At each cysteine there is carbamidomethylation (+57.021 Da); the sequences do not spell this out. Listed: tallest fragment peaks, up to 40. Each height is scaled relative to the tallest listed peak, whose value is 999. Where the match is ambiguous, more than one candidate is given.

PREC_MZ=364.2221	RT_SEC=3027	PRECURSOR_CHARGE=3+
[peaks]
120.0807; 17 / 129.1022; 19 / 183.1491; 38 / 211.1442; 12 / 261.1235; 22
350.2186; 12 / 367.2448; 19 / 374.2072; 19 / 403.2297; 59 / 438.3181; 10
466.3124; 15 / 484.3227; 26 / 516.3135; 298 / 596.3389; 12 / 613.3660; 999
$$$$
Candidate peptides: unidentified
Precursor neutral mass: 1089.644 Da

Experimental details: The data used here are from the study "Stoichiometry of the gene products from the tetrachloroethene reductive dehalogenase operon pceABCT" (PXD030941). Cleavage enzyme: trypsin. Source instrument: Orbitrap Exploris 480.